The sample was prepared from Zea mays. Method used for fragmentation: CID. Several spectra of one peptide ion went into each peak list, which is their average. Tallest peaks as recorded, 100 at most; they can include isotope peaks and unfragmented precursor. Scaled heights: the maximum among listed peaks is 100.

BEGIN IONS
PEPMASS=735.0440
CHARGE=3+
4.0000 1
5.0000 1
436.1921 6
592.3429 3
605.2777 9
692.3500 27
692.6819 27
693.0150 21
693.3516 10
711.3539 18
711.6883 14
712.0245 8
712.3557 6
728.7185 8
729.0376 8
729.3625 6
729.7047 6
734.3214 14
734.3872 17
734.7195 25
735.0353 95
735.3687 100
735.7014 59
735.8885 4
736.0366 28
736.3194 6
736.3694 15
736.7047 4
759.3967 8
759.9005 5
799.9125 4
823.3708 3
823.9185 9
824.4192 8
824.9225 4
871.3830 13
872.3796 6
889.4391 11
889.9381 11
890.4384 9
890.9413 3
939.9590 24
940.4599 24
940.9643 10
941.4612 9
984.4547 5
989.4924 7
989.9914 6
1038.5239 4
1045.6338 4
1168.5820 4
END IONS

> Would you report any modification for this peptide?
No, none to report.

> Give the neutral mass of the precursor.
Neutral mass = 3 × (m/z − 1.00728) = 2202.110 Da.

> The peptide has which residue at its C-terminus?
R = arginine.

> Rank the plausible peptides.
1) AGPVTMEHVLLALHETEAER - confident

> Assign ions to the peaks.
y5 at 605.2777; y7 at 871.3830; y7++ at 436.1921; y8 at 984.4547; y10 at 1168.5820; y13++ at 759.3967; y14++ at 823.9185; y15++ at 889.4391; y16++ at 939.9590; y17++ at 989.4924; y18+++ at 692.3500; y19+++ at 711.3539; b8 at 823.3708; b15++ at 799.9125; precursor-H2O+++ at 729.0376; precursor-NH3+++ at 729.3625; precursor+++ at 735.0353; y18+++ M+1 at 692.6819; y18+++ M+2 at 693.0150; y18+++ M+3 at 693.3516; y19+++ M+1 at 711.6883; y19+++ M+2 at 712.0245; y19+++ M+3 at 712.3557; precursor-NH3+++ M+1 at 729.7047; precursor+++ M+1 at 735.3687; precursor+++ M+2 at 735.7014; precursor+++ M+3 at 736.0366; y13++ M+1 at 759.9005; y14++ M+1 at 824.4192; y14++ M+2 at 824.9225; y7 M+1 at 872.3796; y15++ M+1 at 889.9381; y15++ M+2 at 890.4384; y15++ M+3 at 890.9413; y16++ M+1 at 940.4599; y16++ M+2 at 940.9643; y16++ M+3 at 941.4612; y17++ M+1 at 989.9914